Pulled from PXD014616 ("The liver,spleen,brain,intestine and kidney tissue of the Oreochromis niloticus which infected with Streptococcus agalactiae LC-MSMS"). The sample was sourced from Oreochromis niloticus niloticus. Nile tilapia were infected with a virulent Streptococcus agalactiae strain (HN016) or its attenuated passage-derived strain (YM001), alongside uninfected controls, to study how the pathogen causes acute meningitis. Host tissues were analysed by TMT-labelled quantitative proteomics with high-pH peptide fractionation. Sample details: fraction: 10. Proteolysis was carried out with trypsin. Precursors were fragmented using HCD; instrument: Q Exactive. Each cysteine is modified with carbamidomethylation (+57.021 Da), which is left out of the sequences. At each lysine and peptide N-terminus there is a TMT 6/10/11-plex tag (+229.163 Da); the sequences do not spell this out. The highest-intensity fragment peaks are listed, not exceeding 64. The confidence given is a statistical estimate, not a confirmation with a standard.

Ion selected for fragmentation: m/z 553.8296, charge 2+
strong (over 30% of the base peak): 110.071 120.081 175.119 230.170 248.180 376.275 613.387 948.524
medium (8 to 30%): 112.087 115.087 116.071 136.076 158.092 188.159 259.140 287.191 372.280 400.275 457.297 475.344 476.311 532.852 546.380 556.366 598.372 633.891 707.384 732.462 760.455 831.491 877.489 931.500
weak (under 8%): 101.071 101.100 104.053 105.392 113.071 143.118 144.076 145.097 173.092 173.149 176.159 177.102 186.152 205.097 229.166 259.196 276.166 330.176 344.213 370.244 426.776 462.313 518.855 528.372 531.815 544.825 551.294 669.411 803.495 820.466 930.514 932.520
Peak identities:
| m/z | ion |
|---|---|
| 175.119 | y1 |
| 276.166 | y2 |
| 551.294 | y5 |
| 707.384 | y7 |
| 820.466 | y8 |
| 287.191 | b1 |
| 400.275 | b2 |
| 457.297 | b3 |
| 556.366 | b4 |
| 613.387 | b5 |
| 760.455 | b6 |
| 831.491 | b7 |
| 158.092 | y1-NH3 |
| 259.140 | y2-NH3 |
| 330.176 | y3-NH3 |
| 259.196 | a1 |
| 372.280 | a2 |
| 528.372 | a4 |
| 732.462 | a6 |
| 803.495 | a7 |
| 544.825 | precursor-H2O^2 |
| 112.087 | R-NH3 immonium |
| 120.081 | F immonium |
| 230.170 | intact tag |
Peptide matches:
1) GLGVGFATR 99%
Modifications: only the fixed ones
Molecular formula: C47[13C]4H84N13[15N]O13
Precursor error: -0.0 ppm
Bond coverage: 8 of 8
Taxon: Oreochromis niloticus
Stretches of unproven order: none